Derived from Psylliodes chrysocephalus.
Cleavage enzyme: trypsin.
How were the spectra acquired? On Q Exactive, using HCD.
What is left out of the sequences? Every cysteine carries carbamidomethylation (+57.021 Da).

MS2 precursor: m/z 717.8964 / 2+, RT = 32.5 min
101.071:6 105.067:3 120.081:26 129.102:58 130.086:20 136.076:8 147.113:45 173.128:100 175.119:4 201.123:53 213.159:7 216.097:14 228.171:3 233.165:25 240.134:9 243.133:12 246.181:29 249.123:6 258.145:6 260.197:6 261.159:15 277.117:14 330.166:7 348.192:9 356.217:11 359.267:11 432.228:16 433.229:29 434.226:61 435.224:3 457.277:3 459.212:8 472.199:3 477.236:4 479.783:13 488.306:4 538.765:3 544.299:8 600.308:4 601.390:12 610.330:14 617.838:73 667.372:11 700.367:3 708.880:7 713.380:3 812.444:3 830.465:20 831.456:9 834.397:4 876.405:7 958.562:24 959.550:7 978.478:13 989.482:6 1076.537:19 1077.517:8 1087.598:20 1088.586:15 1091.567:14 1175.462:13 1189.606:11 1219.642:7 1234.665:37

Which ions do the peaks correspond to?
y1 +K 147.11, y2 +V 246.18, y3 +I 359.27, y4 +E 488.31, y5 +L 601.39, y7 +ND 830.47, y8 +K 958.56, y8++ 479.78, y9 +E 1087.60, y9++ 544.30, y10 +F 1234.67, y10++ 617.84, y11++ +V 667.37, b2 +TV 201.12, b3 +F 348.19, b4 +E 477.24, b7 +KND 834.40, b9 +LE 1076.54, b9++ 538.77, b10 +I 1189.61, y1-H2O 129.10, y1-NH3 130.09, y2-H2O 228.17, y7-H2O 812.44, a2 173.13, precursor-H2O++ 708.88, IV internal 213.16, EK-H2O internal 240.13, LE internal 243.13, FE-CO internal 249.12, EK internal 258.15, FE internal 277.12, LEI internal 356.22, immonium F 120.08

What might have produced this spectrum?
TVFEKNDLEIVK
How sure: 99%